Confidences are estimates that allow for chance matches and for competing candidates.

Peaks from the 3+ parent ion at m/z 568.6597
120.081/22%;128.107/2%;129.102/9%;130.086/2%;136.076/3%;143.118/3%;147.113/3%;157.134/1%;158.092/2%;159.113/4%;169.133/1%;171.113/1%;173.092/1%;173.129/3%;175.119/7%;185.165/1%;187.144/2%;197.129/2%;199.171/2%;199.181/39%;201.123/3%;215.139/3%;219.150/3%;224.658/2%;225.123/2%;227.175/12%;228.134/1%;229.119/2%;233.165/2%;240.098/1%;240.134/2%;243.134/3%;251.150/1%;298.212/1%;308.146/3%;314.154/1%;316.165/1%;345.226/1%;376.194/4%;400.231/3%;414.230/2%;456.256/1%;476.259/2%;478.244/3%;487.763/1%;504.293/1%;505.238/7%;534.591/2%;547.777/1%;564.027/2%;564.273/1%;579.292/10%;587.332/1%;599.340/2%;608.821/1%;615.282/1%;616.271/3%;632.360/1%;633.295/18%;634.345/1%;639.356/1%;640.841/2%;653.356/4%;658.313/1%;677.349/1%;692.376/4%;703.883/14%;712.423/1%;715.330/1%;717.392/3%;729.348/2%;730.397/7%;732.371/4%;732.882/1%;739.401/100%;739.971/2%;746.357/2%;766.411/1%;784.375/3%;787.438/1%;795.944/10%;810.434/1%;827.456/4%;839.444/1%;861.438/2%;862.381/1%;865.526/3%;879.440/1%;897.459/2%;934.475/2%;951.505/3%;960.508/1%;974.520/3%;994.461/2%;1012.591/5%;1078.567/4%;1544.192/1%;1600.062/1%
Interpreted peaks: 175.119 y1+ | 478.244 y4+ | 579.292 y5+ | 692.376 y6+ | 839.444 y7+ | 1078.567 y10+ | 653.356 y12++ | 703.883 y13++ | 739.401 y14++ | 795.944 y15++ | 227.175 b2+ | 298.212 b3+ | 865.526 b9+ | 1012.591 b10+ | 158.092 y1-NH3+ | 730.397 y14-H2O++ | 199.181 a2+ | 173.092 int AT | 187.144 int IT-CO | 197.129 int IT-H2O | 215.139 int IT | 240.134 int PAA | 400.231 int ATAR | 120.081 imm F
Sequences that fit:
1) LIATARPAAFITTMAR (confidence 99%)
Chemical formula: C76H130N22O20S; Monoisotopic mass: 1702.9552 Da; Share of listed intensity explained: 61%; Bonds covered: 10 of 15; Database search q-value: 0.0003; Residues whose order the peaks leave open: A5-R6, P7-A9, T13-A15
Further peaks fit a co-eluting peptide: IEKDLIDFVQENSR [z=3] - 243.134 b2+ | 376.194 y3+ | 505.238 y4+ | 599.340 b5+ | 633.295 y5+ | 712.423 b6+ | 827.456 b7+ | 974.520 b8+ | 994.461 y8+

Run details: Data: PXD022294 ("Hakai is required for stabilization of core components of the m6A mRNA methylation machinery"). Source organism: Drosophila melanogaster. Sample details: strain: S2R+; material: cells; genotype: control knockdown (lacZ dsRNA). Proteins were proteolysed with trypsin. Instrument: Q Exactive Plus, HCD.